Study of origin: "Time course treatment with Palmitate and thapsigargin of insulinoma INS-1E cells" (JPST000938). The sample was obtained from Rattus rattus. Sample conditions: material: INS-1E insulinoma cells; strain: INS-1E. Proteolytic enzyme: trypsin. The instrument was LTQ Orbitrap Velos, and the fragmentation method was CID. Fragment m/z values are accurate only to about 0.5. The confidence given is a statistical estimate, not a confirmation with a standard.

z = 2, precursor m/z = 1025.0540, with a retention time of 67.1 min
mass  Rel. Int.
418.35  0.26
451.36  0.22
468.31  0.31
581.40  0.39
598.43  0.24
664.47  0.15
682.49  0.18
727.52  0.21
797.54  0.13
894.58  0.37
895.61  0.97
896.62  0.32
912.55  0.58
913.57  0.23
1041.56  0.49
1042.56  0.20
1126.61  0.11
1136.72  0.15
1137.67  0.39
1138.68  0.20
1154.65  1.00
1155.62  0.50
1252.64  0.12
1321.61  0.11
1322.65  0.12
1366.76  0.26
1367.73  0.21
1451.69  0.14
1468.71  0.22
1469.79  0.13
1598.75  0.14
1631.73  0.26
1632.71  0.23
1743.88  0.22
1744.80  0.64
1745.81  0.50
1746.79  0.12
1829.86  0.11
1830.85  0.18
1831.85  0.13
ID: [iTRAQ8plex]-LYSEDELPAEFK[iTRAQ8plex] (confident, 99%)
Calculated monoisotopic mass: 2048.0927 Da
Intensity explained: 74%
Cleavages seen: 9 of 11
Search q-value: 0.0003
Measured neutral mass: 2048.093 Da
Residues the ladder does not order: S3-E4, P8-A9
Explained peaks: b1 = 418.35, y1 = 451.36, b2 = 581.40, y2 = 598.43, y9-H2O++ = 682.49, y3 = 727.52, b4 = 797.54, b5-H2O = 894.58, y5 = 895.61, y5 isotope = 896.62, b5 = 912.55, b5 isotope = 913.57, b6 = 1041.56, b6 isotope = 1042.56, a7 = 1126.61, b7-H2O = 1136.72, y7 = 1137.67, y7 isotope = 1138.68, b7 = 1154.65, b7 isotope = 1155.62, y8 = 1252.64, b9 = 1322.65, b10 = 1451.69, y10 = 1468.71, y10 isotope = 1469.79, b11 = 1598.75, y11 = 1631.73, y11 isotope = 1632.71